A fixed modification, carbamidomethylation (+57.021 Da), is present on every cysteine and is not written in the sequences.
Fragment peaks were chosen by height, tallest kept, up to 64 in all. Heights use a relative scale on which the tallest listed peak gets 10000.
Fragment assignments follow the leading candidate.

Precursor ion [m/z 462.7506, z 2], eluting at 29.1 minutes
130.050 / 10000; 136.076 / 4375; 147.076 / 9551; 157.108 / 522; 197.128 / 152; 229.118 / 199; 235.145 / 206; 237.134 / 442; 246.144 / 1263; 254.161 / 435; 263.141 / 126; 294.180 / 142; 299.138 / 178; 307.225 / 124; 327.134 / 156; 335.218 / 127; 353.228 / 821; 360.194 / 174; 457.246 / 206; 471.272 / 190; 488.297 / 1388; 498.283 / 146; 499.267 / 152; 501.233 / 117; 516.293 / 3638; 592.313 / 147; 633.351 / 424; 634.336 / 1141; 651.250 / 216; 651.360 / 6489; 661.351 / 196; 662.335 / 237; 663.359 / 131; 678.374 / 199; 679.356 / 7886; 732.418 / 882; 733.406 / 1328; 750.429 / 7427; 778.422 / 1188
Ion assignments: 130.05 is y1-NH3, 147.08 is y1, 679.36 is b5, 750.43 is a6, 651.36 is a5, 136.08 is Y immonium, 516.29 is b4, 488.30 is a4, 246.14 is y2, 778.42 is b6, 353.23 is b3, 237.13 is b2-NH3, 254.16 is b2, 662.34 is b5-NH3, 235.15 is internal VY-CO, 229.12 is y2-NH3, 661.35 is b5-H2O, 299.14 is internal YY-CO, 360.19 is internal PVY, 327.13 is internal YY, 197.13 is internal PV, 499.27 is b4-NH3, 498.28 is b4-H2O, 335.22 is b3-H2O, 263.14 is internal VY
Top candidate: RPVYYVQ [98%]
Molecular formula: C44H65N11O11; Calculated mass: 923.4865 Da; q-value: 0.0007; Specificity: one end was not made by the enzyme; Order not fixed by the main ion series: R1-P2

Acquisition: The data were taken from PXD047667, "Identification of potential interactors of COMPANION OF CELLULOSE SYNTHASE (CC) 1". In terms of species, the sample is from Arabidopsis thaliana. Conditions of this sample: material: seedlings; time: 10 days growth; medium: liquid half-strength Murashige and Skoog with 1% sucrose; extract: microsomal fraction, anti-GFP immunoprecipitation. Cleavage enzyme: trypsin. Precursors were fragmented using HCD; instrument: Q Exactive HF.